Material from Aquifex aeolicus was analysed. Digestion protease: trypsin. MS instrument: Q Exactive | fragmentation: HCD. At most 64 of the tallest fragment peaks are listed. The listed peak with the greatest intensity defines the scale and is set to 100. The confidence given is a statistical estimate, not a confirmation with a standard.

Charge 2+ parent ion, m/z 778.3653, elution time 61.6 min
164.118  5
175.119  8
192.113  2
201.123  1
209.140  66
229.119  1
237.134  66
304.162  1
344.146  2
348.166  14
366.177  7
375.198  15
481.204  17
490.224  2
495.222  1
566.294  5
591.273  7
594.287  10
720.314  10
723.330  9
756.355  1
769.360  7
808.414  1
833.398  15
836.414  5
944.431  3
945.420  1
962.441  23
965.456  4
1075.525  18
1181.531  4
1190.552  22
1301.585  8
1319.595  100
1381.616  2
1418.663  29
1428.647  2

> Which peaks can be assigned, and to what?
175.119 = y1 | 201.123 = int. VE-CO | 209.140 = a2 | 229.119 = int. VE | 237.134 = b2 | 304.162 = y2 | 344.146 = int. VED | 348.166 = b3-H2O | 366.177 = b3 | 375.198 = y3 | 481.204 = b4 | 490.224 = y4 | 566.294 = a5 | 591.273 = y5 | 594.287 = b5 | 720.314 = y6 | 723.330 = b6 | 769.360 = parent-H2O++ | 808.414 = a7 | 833.398 = y7 | 836.414 = b7 | 944.431 = y8-H2O | 945.420 = y8-NH3 | 962.441 = y8 | 965.456 = b8 | 1075.525 = y9 | 1181.531 = b10 | 1190.552 = y10 | 1301.585 = y11-H2O | 1319.595 = y11 | 1381.616 = b12 | 1418.663 = y12

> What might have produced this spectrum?
HVEDIEIETDAER
Certainty: secure, 99%

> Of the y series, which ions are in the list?
y1, y2, y3, y4, y5, y6, y7, y8, y9, y10, y11 and y12.

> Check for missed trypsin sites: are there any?
No site was missed.